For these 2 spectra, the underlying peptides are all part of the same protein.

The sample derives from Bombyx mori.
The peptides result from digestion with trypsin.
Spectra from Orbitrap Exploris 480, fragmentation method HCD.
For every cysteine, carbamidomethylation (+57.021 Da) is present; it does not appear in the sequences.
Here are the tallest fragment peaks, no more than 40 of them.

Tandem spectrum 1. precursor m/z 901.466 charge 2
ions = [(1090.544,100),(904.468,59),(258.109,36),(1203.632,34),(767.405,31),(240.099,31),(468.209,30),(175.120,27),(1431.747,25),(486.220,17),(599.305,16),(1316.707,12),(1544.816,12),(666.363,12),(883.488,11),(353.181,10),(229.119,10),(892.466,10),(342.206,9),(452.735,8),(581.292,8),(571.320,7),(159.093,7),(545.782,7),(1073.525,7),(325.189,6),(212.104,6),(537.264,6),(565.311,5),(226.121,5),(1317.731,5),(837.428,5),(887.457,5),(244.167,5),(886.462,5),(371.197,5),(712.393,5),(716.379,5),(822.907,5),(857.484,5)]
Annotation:
175.120: y1
565.311: y4
666.363: y5
767.405: y6
904.468: y7
452.735: y7^2+
1090.544: y8
545.782: y8^2+
1203.632: y9
1316.707: y10
1431.747: y11
716.379: y11^2+
1544.816: y12
258.109: b2
371.197: b3
486.220: b4
599.305: b5
712.393: b6
886.462: y7-H2O
1073.525: y8-NH3
537.264: y8-NH3^2+
240.099: b2-H2O
353.181: b3-H2O
468.209: b4-H2O
581.292: b5-H2O
892.466: parent-H2O^2+
229.119: int(ID)
342.206: int(IDL)
159.093: immonium W
Peptide: EQIDLIWHTTNLYR (prob. 99%)

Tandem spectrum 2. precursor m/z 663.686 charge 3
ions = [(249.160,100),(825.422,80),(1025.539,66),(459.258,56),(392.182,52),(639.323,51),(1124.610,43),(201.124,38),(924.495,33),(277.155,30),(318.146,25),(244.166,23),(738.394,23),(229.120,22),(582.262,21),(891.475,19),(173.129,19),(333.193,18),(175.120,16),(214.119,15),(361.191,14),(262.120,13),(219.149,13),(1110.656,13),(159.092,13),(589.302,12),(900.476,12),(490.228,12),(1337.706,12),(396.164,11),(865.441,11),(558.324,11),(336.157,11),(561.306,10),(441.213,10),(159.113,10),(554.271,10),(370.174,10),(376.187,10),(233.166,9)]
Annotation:
244.166: y2
639.323: y6
738.394: y7
825.422: y8
924.495: y9
1025.539: y10
1124.610: y11
1337.706: y14
277.155: b2
392.182: b3
865.441: b8
249.160: a2
173.129: int(VT-CO)
201.124: int(VT)
214.119: int(GGV)
229.120: int(LD)
262.120: int(FGG)
376.187: int(DLF)
396.164: int(GNSH)
Peptide: YLDLFGGVVTVSVGNSHPK (prob. 99%)

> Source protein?
Alanine--glyoxylate aminotransferase 2, mitochondrial (A0A8R1WNI7).

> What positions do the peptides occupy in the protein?
YLDLFGGVVTVSVGNSHPK (76-94), EQIDLIWHTTNLYR (101-114).

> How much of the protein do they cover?
7% coverage, from 33 of 479 residues.